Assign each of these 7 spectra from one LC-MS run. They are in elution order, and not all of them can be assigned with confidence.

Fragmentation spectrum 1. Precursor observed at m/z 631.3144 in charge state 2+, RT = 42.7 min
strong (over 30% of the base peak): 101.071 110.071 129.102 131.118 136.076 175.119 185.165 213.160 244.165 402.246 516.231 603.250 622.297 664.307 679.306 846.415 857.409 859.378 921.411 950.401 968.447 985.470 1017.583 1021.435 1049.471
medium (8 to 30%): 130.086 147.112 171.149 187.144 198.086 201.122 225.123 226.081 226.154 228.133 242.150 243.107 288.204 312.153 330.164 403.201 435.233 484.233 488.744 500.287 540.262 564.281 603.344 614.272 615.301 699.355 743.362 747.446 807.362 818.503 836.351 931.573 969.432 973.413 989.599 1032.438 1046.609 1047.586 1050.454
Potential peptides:
  REEESLDNIR with an M+1 precursor (uncertain, 45%)
  LVQETQEASEK (outside chance, 15%)
  something unlisted (uncertain, 40%)
Another sequence also explains some of the peaks.
Interpreted peaks for the leading candidate:
175.119	y1+
288.204	y2+
402.246	y3+
859.378	b7+
973.413	b8+
622.297	p-NH3++

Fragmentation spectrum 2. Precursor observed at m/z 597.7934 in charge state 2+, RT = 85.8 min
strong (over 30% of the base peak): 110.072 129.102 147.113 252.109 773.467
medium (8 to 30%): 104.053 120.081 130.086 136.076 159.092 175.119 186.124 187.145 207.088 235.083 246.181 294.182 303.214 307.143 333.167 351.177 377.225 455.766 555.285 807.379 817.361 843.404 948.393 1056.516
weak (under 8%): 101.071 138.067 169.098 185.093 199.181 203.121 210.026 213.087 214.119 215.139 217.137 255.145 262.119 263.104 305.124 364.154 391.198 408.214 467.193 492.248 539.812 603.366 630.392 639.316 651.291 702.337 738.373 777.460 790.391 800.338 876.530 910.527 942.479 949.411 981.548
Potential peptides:
  HNVGFFDMVK with an M+1 precursor (secure, 99%)
Intensity explained: 58% | Bonds covered: 8 of 9 | From protein: Uroporphyrinogen decarboxylase (DPMN_083574, A0A9D4BB84) | Residues: 85-94
Interpreted peaks:
147.113	y1+
246.181	y2+
377.225	y3+
492.248	y4+
639.316	y5+
843.404	y7+
942.479	y8+
1056.516	y9+
252.109	b2+
351.177	b3+
702.337	b6+
817.361	b7+
948.393	b8+
129.102	y1-H2O+
130.086	y1-NH3+
235.083	b2-NH3+
333.167	b3-H2O+
800.338	b7-NH3+
186.124	internal-NV-CO
214.119	internal-NV
263.104	internal-FD
467.193	internal-GFFD
104.053	imm. M
110.072	imm. H
120.081	imm. F

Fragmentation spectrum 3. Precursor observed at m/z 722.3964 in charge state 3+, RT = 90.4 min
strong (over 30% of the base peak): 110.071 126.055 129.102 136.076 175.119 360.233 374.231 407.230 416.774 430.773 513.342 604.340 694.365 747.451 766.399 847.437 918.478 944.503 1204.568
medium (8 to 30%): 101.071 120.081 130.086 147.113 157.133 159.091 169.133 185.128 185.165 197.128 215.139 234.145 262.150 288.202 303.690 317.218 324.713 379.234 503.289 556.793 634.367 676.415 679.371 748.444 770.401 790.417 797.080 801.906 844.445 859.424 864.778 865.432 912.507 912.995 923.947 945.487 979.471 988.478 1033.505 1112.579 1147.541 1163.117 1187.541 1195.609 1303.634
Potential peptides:
  HKTPVIALVGNDAGWTQISR with an M+2 precursor (secure, 98%)
Intensity explained: 40% | Bonds covered: 13 of 19 | From protein: 2-hydroxyacyl-CoA lyase 2 (DPMN_008518, A0A9D4RZ84) | Residues: 152-171
Interpreted peaks:
175.119	y1+
262.150	y2+
503.289	y4+
604.340	y5+
790.417	y6+
847.437	y7+
918.478	y8+
1033.505	y9+
1147.541	y10+
1204.568	y11+
1303.634	y12+
676.415	b6+
747.451	b7+
374.231	b7++
430.773	b8++
1187.541	y11-NH3+
101.071	imm. Q
110.071	imm. H
159.091	imm. W

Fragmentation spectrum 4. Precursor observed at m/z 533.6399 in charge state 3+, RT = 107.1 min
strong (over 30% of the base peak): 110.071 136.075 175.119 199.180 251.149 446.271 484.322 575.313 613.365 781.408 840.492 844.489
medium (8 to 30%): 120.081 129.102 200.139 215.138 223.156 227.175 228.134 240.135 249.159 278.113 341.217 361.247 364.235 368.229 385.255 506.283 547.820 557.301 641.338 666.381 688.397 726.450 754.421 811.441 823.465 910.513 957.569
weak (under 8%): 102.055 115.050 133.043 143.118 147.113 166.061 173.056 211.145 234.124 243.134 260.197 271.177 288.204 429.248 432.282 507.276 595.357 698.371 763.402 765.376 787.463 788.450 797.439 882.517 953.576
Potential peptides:
  GGYILHIGVIEGTLR with an M+1 precursor (secure, 99%)
Intensity explained: 62% | Bonds covered: 11 of 14 | From protein: Alanine--tRNA ligase (DPMN_169393, A0A9D4DV47) | Residues: 407-421
Interpreted peaks:
175.119	y1+
288.204	y2+
446.271	y4+
575.313	y5+
688.397	y6+
787.463	y7+
844.489	y8+
957.569	y9+
547.820	y10++
115.050	b2+
278.113	b3+
641.338	b6+
754.421	b7+
811.441	b8+
910.513	b9+
271.177	y2-NH3+
429.248	y4-NH3+
557.301	y5-H2O+
595.357	y11-H2O++
882.517	a9+
199.180	internal-IL-CO
215.138	internal-TL
223.156	internal-LH-CO
227.175	internal-IL
243.134	internal-IE
251.149	internal-LH
364.235	internal-ILH
102.055	imm. E
110.071	imm. H
136.075	imm. Y

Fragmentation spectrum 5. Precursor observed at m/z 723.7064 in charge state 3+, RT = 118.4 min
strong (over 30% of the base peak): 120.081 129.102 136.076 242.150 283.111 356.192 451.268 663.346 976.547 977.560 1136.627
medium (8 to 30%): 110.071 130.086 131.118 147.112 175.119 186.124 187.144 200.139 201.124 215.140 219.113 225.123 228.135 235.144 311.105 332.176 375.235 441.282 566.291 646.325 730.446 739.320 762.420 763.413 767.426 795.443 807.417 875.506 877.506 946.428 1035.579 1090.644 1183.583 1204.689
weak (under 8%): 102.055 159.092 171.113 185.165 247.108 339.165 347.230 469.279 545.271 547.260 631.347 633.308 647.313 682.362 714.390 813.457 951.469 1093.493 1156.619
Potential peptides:
  GKELAEM[+15.9949]GNFVTLVPDLYR with an M+1 precursor (secure, 99%)
Intensity explained: 37% | Bonds covered: 10 of 18 | From protein: Dienelactone hydrolase domain-containing protein (DPMN_126088, A0A9D4JTM3) | Residues: 47-65
Interpreted peaks:
175.119	y1+
451.268	y3+
566.291	y4+
663.346	y5+
332.176	y5++
762.420	y6+
875.506	y7+
976.547	y8+
186.124	b2+
946.428	b9+
1093.493	b10+
547.260	b10++
647.313	b12++
646.325	y5-NH3+
1204.689	y10-H2O+
102.055	imm. E
120.081	imm. F
136.076	imm. Y

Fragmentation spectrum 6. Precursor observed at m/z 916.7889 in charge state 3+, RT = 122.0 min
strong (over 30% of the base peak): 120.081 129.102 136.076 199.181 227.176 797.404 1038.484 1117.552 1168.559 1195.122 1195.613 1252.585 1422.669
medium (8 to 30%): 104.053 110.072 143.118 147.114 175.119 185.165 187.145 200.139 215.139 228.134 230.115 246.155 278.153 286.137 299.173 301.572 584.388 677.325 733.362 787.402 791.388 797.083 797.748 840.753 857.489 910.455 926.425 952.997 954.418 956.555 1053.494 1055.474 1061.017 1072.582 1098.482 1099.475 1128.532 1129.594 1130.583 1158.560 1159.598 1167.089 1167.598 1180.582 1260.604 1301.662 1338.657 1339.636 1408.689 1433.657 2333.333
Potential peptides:
  ILSANVDHMAQVEGLLEEEDFKMK with an M+2 precursor (probable, 90%)
Intensity explained: 36% | Bonds covered: 9 of 23 | From protein: Hypoxia up-regulated protein 1 (DPMN_127647, A0A9D4GY04) | Residues: 311-334
Interpreted peaks:
147.114	y1+
278.153	y2+
926.425	y7+
1055.474	y8+
1168.559	y9+
1338.657	y11+
1260.604	y22++
227.176	b2+
1180.582	b11+
1408.689	b13+
733.362	b14++
129.102	y1-H2O+
199.181	a2+
910.455	p-NH3+++
299.173	internal-AQV
104.053	imm. M
110.072	imm. H
120.081	imm. F

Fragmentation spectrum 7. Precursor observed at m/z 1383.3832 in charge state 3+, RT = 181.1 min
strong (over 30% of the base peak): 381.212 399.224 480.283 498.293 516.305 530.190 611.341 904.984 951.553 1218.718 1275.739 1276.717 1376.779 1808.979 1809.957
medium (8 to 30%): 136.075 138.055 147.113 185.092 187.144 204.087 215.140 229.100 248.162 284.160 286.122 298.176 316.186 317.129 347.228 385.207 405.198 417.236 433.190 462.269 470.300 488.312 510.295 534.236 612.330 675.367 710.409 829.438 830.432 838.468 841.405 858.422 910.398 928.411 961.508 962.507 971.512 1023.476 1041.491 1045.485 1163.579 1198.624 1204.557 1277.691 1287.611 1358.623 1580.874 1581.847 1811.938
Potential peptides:
  TLTTVPDMGEPSLTLYTAM[+15.9949]GQIPMGFTGPAVLQVTYVTK with an M+3 precursor (favoured, 70%)
  TLTTVPDMGEP[+15.9949]SLTLYTAMGQIPMGFTGPAVLQVTYVTK with an M+3 precursor (outside chance, 15%)
  something unlisted (outside chance, 15%)
Positional isomers that this scan does not fully resolve.
From protein: Uncharacterized protein (DPMN_097920, A0A9D4LBC7) | Residues: 99-137
Interpreted peaks for the leading candidate:
147.113	y1+
248.162	y2+
347.228	y3+
510.295	y4+
611.341	y5+
710.409	y6+
838.468	y7+
951.553	y8+
1218.718	y11+
1275.739	y12+
1376.779	y13+
1580.874	y15+
1808.979	y17+
904.984	y17++
215.140	b2+
316.186	b3+
417.236	b4+
516.305	b5+
1045.485	b10+
298.176	b3-H2O+
399.224	b4-H2O+
498.293	b5-H2O+
841.405	b8-H2O+
187.144	a2+
488.312	a5+
185.092	internal-PS
229.100	internal-PM
286.122	internal-PMG
433.190	internal-PMGF
530.190	internal-PDMGE
534.236	internal-PMGFT
136.075	imm. Y

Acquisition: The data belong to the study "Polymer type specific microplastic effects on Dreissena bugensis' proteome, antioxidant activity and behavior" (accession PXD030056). The material is from Dreissena rostriformis bugensis. Sample conditions: material: digestive gland. Proteins were digested with trypsin. For these measurements the instrument was Q Exactive HF-X.